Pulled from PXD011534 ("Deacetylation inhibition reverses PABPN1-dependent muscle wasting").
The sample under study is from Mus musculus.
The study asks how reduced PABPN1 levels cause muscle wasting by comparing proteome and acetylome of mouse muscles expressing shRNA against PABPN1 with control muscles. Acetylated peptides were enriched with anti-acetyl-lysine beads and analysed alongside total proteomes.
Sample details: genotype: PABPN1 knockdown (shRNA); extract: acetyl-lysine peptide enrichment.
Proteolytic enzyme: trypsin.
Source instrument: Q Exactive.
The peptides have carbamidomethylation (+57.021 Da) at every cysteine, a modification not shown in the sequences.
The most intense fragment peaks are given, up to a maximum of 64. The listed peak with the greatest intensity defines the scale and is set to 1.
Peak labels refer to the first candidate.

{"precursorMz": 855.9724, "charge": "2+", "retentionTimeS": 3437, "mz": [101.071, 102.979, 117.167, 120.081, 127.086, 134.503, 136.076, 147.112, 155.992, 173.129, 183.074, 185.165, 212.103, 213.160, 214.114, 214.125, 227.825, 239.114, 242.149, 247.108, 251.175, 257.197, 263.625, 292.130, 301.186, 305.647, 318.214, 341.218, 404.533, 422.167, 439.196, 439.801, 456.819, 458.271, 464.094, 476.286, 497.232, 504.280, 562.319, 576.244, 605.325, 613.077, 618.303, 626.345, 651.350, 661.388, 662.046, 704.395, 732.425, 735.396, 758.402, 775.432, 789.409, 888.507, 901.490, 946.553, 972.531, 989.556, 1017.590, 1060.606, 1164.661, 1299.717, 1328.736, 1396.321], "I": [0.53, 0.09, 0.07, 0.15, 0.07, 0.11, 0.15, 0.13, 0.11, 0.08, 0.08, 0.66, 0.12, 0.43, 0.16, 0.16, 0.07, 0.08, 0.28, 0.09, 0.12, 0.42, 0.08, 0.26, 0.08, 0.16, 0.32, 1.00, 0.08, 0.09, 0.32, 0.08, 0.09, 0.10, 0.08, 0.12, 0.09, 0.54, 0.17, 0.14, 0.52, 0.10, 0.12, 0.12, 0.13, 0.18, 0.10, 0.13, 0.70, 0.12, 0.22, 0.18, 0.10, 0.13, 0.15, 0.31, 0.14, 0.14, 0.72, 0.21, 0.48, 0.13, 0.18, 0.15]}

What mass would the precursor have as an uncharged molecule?
By the relation M = (m/z − 1.00728) × 2, M is 1709.930 Da.

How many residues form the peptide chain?
Its length is 15 residues.

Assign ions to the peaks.
101.071 [immonium Q] | 120.081 [immonium F] | 136.076 [immonium Y] | 147.112 [y1] | 185.165 [a2] | 213.160 [b2] | 301.186 [y2-17] | 318.214 [y2] | 341.218 [b3] | 439.196 [int QYF] | 476.286 [a4] | 504.280 [b4] | 605.325 [y5] | 651.350 [b5] | 704.395 [y6] | 758.402 [y7-17] | 775.432 [y7] | 888.507 [y8] | 972.531 [y9-17] | 989.556 [y9] | 1060.606 [y10]

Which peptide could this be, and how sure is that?
VIQYFATIAVTGEK(carb)K
Match confidence: 85%
Could also be: VIQYFATIAVTGEKK(carb), 5%
These differ only in where the modification sits.

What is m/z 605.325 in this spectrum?
The ion observed at m/z 605.325 is y5. It represents the last 5 residues (TGEKK), charge 1+.

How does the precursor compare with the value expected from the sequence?
The theoretical m/z is 855.9749, which gives an error of -2.9 ppm.

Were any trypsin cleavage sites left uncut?
None were missed.